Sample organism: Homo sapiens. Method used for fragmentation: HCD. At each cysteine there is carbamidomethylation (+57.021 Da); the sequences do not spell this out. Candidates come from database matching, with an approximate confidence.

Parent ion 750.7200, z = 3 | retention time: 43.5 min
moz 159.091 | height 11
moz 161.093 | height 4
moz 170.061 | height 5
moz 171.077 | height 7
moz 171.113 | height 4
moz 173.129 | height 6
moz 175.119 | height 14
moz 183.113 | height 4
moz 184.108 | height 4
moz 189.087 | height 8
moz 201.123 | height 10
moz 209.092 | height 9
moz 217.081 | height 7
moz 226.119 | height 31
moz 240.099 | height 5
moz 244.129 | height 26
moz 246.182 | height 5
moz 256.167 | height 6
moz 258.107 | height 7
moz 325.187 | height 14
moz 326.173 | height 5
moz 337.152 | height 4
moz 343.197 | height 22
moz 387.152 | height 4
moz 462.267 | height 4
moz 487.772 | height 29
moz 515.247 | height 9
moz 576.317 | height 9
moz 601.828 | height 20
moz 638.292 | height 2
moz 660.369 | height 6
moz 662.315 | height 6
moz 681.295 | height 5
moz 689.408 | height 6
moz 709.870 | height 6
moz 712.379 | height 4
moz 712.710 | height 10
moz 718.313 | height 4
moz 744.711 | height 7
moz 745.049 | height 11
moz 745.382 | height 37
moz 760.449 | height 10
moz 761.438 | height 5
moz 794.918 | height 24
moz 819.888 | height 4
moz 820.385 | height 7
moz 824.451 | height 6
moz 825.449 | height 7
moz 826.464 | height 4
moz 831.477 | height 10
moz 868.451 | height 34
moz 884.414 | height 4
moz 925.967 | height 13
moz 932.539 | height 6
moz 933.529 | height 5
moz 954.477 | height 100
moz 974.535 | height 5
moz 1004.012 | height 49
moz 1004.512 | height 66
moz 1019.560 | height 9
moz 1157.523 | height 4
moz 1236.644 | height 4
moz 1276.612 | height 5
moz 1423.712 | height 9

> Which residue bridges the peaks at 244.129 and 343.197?
The observed gap, 99.068, agrees with the residue mass of valine (V), 99.068.

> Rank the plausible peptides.
DKVGDFVATDLDTGRPSTTVR
Posterior probability: 99%

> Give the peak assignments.
175.119: y1, 660.369: y6, 974.535: y9, 487.772: y9++, 601.828: y11++, 709.870: y13++, 745.382: y14++, 794.918: y15++, 868.451: y16++, 925.967: y17++, 954.477: y18++, 1004.012: y19++, 712.379: y20+++, 244.129: b2, 343.197: b3, 515.247: b5, 662.315: b6, 1276.612: b12, 226.119: b2-H2O, 325.187: b3-H2O, 326.173: b3-NH3, 744.711: parent-H2O+++, 745.049: parent-NH3+++, 161.093: int. ST-CO, 171.077: int. ST-H2O, 171.113: int. VA, 173.129: int. TV-CO, 183.113: int. TV-H2O, 189.087: int. ST, 201.123: int. TV, 217.081: int. TD, 712.710: y20+++ 13C, 1004.512: y19++ 13C